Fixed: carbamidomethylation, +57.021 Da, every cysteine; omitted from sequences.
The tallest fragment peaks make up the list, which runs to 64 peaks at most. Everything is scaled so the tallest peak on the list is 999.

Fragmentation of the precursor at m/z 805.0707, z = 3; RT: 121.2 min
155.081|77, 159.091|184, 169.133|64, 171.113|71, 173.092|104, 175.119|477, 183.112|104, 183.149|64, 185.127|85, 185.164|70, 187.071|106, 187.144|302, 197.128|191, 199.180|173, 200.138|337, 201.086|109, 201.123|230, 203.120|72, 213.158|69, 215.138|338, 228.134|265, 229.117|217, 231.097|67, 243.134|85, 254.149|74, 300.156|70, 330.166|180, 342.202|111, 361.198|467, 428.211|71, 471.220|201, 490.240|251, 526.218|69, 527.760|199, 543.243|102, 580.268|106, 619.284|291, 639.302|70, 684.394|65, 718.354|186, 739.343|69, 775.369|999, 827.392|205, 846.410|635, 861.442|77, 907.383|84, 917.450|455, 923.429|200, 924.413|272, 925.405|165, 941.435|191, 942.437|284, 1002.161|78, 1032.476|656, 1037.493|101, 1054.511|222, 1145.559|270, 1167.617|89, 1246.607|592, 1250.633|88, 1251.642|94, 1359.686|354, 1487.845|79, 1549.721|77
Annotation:
m/z 175.119: y1
m/z 361.198: y2
m/z 490.240: y3
m/z 619.284: y4
m/z 718.354: y5
m/z 775.369: y6
m/z 846.410: y7
m/z 917.450: y8
m/z 1032.476: y9
m/z 1145.559: y10
m/z 1246.607: y11
m/z 1359.686: y12
m/z 228.134: b2
m/z 428.211: b4
m/z 543.243: b5
m/z 827.392: b8
m/z 941.435: b9
m/z 1054.511: b10
m/z 1167.617: b11
m/z 526.218: b5-NH3
m/z 639.302: b6-NH3
m/z 923.429: b9-H2O
m/z 924.413: b9-NH3
m/z 1037.493: b10-NH3
m/z 1250.633: b12-H2O
m/z 200.138: a2
m/z 171.113: int(VA)
m/z 173.092: int(AE-CO)
m/z 187.071: int(DA)
m/z 187.144: int(IT-CO)
m/z 197.128: int(IT-H2O)
m/z 201.086: int(AE)
m/z 201.123: int(DL-CO)
m/z 215.138: int(IT)
m/z 229.117: int(DL)
m/z 300.156: int(VAE)
m/z 330.166: int(TID)
m/z 159.091: Imm-W
m/z 1251.642: b12-H2O isotope
Peptide matches: {"QVAEDLGNNIITIDAAGVEEWR": 0.99}
Modified residues: none
Monoisotopic mass: 2412.1921 Da
Precursor mass error: -0.8 ppm
Share of listed intensity explained: 80%
Bonds covered: 17 of 21
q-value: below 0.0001
Measured neutral mass: 2412.190 Da
Order not shown by the fragments: Q1-V2, A3-E4, L6-N8

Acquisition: Species listed for the study: Alteromonas macleodii and Ruegeria pomeroyi DSS-3. The proteins had been digested by trypsin. The peptides were measured on Orbitrap Fusion.